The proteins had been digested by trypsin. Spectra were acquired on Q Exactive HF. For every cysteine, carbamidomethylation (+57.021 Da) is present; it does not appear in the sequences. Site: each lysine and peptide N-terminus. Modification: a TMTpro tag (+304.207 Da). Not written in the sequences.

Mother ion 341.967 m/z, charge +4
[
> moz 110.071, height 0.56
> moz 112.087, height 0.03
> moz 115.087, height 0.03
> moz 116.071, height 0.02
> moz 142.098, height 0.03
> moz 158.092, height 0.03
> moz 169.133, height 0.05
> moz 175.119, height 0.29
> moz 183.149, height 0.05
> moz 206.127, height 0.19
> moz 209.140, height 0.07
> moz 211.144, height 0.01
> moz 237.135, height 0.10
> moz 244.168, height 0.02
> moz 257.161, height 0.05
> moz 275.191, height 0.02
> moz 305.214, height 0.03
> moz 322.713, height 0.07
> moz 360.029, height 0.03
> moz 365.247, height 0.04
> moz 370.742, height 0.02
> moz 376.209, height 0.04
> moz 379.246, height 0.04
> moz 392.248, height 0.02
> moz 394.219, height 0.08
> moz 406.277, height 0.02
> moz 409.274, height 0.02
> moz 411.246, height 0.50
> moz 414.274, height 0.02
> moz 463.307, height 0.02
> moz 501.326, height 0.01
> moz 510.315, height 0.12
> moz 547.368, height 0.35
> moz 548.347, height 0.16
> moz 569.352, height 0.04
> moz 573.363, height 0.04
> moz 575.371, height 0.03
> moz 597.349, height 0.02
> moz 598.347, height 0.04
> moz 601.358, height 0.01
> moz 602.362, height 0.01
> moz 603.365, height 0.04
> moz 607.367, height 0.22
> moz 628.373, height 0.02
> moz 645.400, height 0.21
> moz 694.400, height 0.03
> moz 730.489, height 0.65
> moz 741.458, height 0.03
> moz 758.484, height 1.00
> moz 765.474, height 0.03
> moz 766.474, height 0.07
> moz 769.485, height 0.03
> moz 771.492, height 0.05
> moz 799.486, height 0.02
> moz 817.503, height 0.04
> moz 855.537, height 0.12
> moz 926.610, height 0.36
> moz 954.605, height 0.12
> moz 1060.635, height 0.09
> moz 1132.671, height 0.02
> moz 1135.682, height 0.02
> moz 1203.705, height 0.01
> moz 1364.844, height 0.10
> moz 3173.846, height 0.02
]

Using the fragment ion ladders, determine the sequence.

The precursor at m/z 341.967 with charge 4+ has a neutral mass of 1363.839 Da.

y ions, from the C-terminus, starting at water plus a proton (19.018):
y1 175.119: +156.101 = R
y3 411.246: +236.127 = tentatively H + V, order unknown
y4 510.315: +99.069 = V
y5 607.367: +97.052 = P
y7 817.503: +210.136 = tentatively L/I + P, order unknown
What remains between the final y ion and the whole peptide (MH+)? 547.34 = tentatively R + S, after taking off the terminal +304.21, order unknown

From the N-terminus, the b series, with one proton (1.007) as its origin:
b1 392.248: +391.241 = S with the terminal +304.21
b2 548.347: +156.099 = R
b3 645.400: +97.053 = P
b4 758.484: +113.084 = L/I
b5 855.537: +97.053 = P
b6 954.605: +99.068 = V
From the final b ion to the full peptide (MH+, water subtracted): 392.23 = an open gap

Combined: SRPLPV[236.127]R. These steps give only the mass of each gap. Read L as L or I.

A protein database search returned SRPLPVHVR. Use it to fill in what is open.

HV weighs 236.127, for the gap of 236.127.
Peptide mass: 1363.837 Da (calculated).

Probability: 99%
Fragment ions: 758.484 (b4), 730.489 (a4), 110.071 (H immonium), 411.246 (y3), 926.610 (a6), 175.119 (y1), 607.367 (y5), 645.400 (b3), 206.127 (y3 2+), 548.347 (b2), 954.605 (b6), 855.537 (b5), 510.315 (y4), 1364.844 (p), 237.135 (internal-VH), 394.219 (y3-NH3), 209.140 (internal-VH-CO), 183.149 (internal-PL-CO), 257.161 (y2-NH3), 817.503 (y7), 158.092 (y1-NH3), 305.214 (whole tag), 112.087 (R-NH3 immonium), 741.458 (b4-NH3), 370.742 (b4-H2O 2+), 628.373 (b3-NH3), 392.248 (b1), 211.144 (internal-PL)